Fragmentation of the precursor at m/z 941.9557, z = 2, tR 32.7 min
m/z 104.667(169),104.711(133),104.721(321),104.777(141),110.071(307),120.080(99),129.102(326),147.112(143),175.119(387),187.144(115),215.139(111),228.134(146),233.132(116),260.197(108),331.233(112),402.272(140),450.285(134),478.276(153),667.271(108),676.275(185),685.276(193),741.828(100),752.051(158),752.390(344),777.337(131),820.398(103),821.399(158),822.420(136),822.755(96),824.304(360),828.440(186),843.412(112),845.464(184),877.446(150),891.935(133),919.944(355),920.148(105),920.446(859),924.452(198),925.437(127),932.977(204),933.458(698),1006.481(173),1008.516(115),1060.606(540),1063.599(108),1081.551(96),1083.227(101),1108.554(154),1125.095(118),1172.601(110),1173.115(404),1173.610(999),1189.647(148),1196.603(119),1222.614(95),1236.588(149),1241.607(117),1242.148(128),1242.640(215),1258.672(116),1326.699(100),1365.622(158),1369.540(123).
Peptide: TLFRETEMTINWGER
Match probability: 90%
Not ruled out: -
PTMs: none; Monoisotopic mass: 1881.9043 Da; Precursor error: -4.0 ppm; From protein: ABC transporter related (Amuc_0996, B2UQT9); Taxon: Akkermansia muciniphila
Fragment matches: 120.080 = imm. F, 175.119 = y1, 187.144 = a2, 215.139 = b2, 877.446 = b7, 933.458 = prec-NH3++, 1006.481 = y8, 1222.614 = b10, 1236.588 = y10, 1365.622 = y11

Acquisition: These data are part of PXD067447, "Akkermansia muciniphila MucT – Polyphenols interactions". Sample: Akkermansia muciniphila ATCC BAA-835. Sample conditions: strain: MucT (ATCC BAA-835); material: cells; medium: basal medium; treatment: vehicle control; time: 21 h. Proteolysis was carried out with trypsin. Spectra were recorded on Orbitrap Exploris 480 using HCD fragmentation.